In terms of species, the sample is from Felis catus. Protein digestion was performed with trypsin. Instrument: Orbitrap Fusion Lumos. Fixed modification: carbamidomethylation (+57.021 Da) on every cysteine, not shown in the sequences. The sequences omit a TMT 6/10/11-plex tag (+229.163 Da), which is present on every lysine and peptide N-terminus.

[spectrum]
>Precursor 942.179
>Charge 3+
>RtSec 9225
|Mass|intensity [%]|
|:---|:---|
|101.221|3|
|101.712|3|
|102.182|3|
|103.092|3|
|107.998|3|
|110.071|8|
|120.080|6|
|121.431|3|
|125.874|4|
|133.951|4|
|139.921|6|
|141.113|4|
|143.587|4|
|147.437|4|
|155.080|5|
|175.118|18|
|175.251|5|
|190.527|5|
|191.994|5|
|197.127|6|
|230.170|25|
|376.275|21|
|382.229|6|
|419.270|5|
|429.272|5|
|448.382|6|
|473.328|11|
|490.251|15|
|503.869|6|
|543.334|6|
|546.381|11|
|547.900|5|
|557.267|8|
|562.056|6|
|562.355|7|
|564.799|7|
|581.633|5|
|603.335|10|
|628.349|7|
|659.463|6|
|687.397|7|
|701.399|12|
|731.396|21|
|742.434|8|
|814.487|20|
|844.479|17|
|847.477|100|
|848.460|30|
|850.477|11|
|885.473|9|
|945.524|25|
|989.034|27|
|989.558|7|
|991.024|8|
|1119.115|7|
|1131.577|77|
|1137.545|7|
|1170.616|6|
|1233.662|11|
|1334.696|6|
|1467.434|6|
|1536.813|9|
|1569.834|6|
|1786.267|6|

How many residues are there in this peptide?
Its length is 23 residues.

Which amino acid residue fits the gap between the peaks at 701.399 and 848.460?
A residue mass of 147.068, that of phenylalanine (F), matches the observed gap of 147.061.

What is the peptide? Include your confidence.
EMIQLPGTRPILDPADFLGLQDR
Confidence: near certain, 99%

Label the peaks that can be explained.
120.080 [immonium F], 155.080 [internal PG], 175.118 [y1], 230.170 [tag ion], 490.251 [b2], 603.335 [b3], 628.349 [b9^2+], 701.399 [y6], 731.396 [b4], 844.479 [b5], 847.477 [b13^2+], 848.460 [y7], 989.034 [b16^2+], 991.024 [y18^2+], 1119.115 [b18^2+], 1131.577 [y10], 1233.662 [y22^2+], 1569.834 [y14]

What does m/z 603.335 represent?
The peak at m/z 603.335 belongs to b3, i.e. the first 3 residues (EMI), charge 1+.

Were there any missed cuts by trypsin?
No missed cleavages.

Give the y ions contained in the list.
y1, y6, y7, y10, y14, y18 and y22.